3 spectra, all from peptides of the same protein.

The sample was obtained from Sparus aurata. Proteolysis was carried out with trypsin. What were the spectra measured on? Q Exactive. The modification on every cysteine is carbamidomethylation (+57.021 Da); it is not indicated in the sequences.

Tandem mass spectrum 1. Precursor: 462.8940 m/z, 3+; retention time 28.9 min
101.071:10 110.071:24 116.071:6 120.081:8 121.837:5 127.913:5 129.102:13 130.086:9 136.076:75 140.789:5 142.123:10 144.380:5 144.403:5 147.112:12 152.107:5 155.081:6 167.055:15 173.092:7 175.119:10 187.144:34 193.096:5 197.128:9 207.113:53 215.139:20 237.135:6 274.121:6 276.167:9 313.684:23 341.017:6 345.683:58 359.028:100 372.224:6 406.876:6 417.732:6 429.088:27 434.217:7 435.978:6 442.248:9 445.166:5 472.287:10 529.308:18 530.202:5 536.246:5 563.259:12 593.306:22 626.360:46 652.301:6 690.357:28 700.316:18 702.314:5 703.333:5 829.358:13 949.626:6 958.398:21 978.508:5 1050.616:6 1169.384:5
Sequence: LTTLEEHEMQR [almost certain]
Assigned peaks:
101.071 10 immonium Q
110.071 24 immonium H
116.071 6 unknown
120.081 8 unknown
121.837 5 unknown
127.913 5 unknown
129.102 13 unknown
130.086 9 unknown
136.076 75 unknown
140.789 5 unknown
142.123 10 unknown
144.380 5 unknown
144.403 5 unknown
147.112 12 unknown
152.107 5 unknown
155.081 6 unknown
167.055 15 unknown
173.092 7 unknown
175.119 10 y1
187.144 34 a2
193.096 5 unknown
197.128 9 b2-H2O
207.113 53 unknown
215.139 20 b2
237.135 6 unknown
274.121 6 unknown
276.167 9 unknown
313.684 23 unknown
341.017 6 unknown
345.683 58 unknown
359.028 100 unknown
372.224 6 unknown
406.876 6 unknown
417.732 6 unknown
429.088 27 unknown
434.217 7 y3
435.978 6 unknown
442.248 9 unknown
445.166 5 unknown
472.287 10 unknown
529.308 18 unknown
530.202 5 unknown
536.246 5 y8^2+
563.259 12 y4
593.306 22 unknown
626.360 46 unknown
652.301 6 unknown
690.357 28 unknown
700.316 18 y5
702.314 5 unknown
703.333 5 unknown
829.358 13 y6
949.626 6 unknown
958.398 21 y7
978.508 5 unknown
1050.616 6 unknown
1169.384 5 unknown

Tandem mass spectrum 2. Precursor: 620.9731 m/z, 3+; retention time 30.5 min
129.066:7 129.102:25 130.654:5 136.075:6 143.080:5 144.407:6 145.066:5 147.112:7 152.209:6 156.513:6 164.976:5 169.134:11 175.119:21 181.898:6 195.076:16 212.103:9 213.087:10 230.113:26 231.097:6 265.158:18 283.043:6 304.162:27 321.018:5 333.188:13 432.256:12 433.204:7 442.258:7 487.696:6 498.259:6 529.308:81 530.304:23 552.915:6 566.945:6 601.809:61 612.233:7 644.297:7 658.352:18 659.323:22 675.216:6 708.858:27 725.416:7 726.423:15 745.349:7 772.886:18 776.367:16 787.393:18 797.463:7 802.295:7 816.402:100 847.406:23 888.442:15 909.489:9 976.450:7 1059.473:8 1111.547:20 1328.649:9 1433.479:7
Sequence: TQSQVDGERQSVLEER [almost certain]
Assigned peaks:
129.066 7 unknown
129.102 25 unknown
130.654 5 unknown
136.075 6 unknown
143.080 5 unknown
144.407 6 unknown
145.066 5 unknown
147.112 7 unknown
152.209 6 unknown
156.513 6 unknown
164.976 5 unknown
169.134 11 unknown
175.119 21 y1
181.898 6 unknown
195.076 16 unknown
212.103 9 b2-H2O
213.087 10 b2-NH3
230.113 26 b2
231.097 6 unknown
265.158 18 unknown
283.043 6 unknown
304.162 27 y2
321.018 5 unknown
333.188 13 unknown
432.256 12 unknown
433.204 7 y3
442.258 7 unknown
487.696 6 unknown
498.259 6 unknown
529.308 81 unknown
530.304 23 unknown
552.915 6 unknown
566.945 6 unknown
601.809 61 y10^2+
612.233 7 unknown
644.297 7 unknown
658.352 18 unknown
659.323 22 y11^2+
675.216 6 unknown
708.858 27 y12^2+
725.416 7 unknown
726.423 15 unknown
745.349 7 unknown
772.886 18 y13^2+
776.367 16 unknown
787.393 18 unknown
797.463 7 unknown
802.295 7 unknown
816.402 100 y14^2+
847.406 23 unknown
888.442 15 unknown
909.489 9 unknown
976.450 7 unknown
1059.473 8 unknown
1111.547 20 unknown
1328.649 9 unknown
1433.479 7 unknown

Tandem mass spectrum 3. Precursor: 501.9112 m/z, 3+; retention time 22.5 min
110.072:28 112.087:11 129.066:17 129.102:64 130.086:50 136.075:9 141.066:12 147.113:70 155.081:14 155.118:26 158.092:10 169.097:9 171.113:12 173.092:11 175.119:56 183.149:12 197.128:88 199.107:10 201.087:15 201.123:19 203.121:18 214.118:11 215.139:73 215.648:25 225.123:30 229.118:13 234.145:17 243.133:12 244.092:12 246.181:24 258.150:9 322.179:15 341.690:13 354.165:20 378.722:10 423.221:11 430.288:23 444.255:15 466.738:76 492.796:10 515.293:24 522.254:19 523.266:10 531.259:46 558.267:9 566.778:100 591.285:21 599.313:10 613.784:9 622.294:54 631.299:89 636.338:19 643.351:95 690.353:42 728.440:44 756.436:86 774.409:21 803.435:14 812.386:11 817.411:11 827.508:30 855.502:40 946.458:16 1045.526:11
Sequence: ELEAESYHDVRR [almost certain]
Assigned peaks:
110.072 28 immonium H
112.087 11 immonium R-NH3
129.066 17 unknown
129.102 64 unknown
130.086 50 unknown
136.075 9 immonium Y
141.066 12 unknown
147.113 70 unknown
155.081 14 unknown
155.118 26 unknown
158.092 10 y1-NH3
169.097 9 unknown
171.113 12 unknown
173.092 11 unknown
175.119 56 y1
183.149 12 unknown
197.128 88 unknown
199.107 10 unknown
201.087 15 unknown
201.123 19 unknown
203.121 18 unknown
214.118 11 unknown
215.139 73 a2
215.648 25 y3^2+
225.123 30 b2-H2O
229.118 13 unknown
234.145 17 unknown
243.133 12 b2
244.092 12 unknown
246.181 24 unknown
258.150 9 unknown
322.179 15 unknown
341.690 13 y5^2+
354.165 20 b3-H2O
378.722 10 unknown
423.221 11 y6^2+
430.288 23 y3
444.255 15 unknown
466.738 76 y7^2+
492.796 10 unknown
515.293 24 unknown
522.254 19 y8-H2O^2+
523.266 10 unknown
531.259 46 y8^2+
558.267 9 y9-NH3^2+
566.778 100 y9^2+
591.285 21 unknown
599.313 10 unknown
613.784 9 unknown
622.294 54 y10-H2O^2+
631.299 89 y10^2+
636.338 19 unknown
643.351 95 unknown
690.353 42 unknown
728.440 44 unknown
756.436 86 unknown
774.409 21 unknown
803.435 14 unknown
812.386 11 unknown
817.411 11 unknown
827.508 30 unknown
855.502 40 unknown
946.458 16 unknown
1045.526 11 unknown

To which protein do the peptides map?
Spectrin beta chain (SPTBN2, A0A671YL46).